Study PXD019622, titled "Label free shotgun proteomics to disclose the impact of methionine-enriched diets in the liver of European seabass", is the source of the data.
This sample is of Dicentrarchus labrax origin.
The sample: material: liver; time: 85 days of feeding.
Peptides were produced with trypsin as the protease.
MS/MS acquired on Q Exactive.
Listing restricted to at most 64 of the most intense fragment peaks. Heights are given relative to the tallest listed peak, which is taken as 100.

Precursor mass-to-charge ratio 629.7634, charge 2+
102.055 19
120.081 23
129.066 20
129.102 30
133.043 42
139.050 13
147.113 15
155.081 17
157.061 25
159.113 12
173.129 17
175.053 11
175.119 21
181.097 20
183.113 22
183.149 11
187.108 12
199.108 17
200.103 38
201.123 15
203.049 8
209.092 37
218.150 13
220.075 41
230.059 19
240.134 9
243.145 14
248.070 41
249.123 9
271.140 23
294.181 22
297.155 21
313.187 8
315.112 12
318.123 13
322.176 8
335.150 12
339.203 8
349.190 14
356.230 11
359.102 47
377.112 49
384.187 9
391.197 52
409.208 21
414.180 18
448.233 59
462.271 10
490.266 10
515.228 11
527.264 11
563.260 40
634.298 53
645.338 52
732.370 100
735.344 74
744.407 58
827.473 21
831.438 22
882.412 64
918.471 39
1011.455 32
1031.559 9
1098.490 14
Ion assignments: {"imm(E)": 102.055, "imm(F)": 120.081, "a1": 133.043, "y1": 175.119, "a2": 220.075, "b2-H2O": 230.059, "b2": 248.070, "y2-NH3": 318.123, "y2": 335.150, "b3-H2O": 359.102, "b3": 377.112, "y3": 448.233, "y4": 563.260, "y5": 634.298, "y6": 735.344, "y7": 882.412, "y8": 1011.455, "y9": 1098.490}
Leading candidate: C(+57.02)SEFTADIC(+57.02)R (0.99)
Modified residues: carbamidomethylation on C1 and carbamidomethylation on C9
Protein match: Isocitrate dehydrogenase [NAD] subunit, mitochondrial (LOC127351028, A0A8P4KI03)
Residues: 351-360
Protein's organism: Dicentrarchus labrax
Neutral mass: 1257.512 Da
Likely co-fragmented peptide: EPISVSPAQMAK, 2+, precursor 629.33. Ions: y1 147.113, y2 218.150, y3 349.190, y6 645.338, y7 732.370, y8 831.438, y9 918.471, y10 1031.559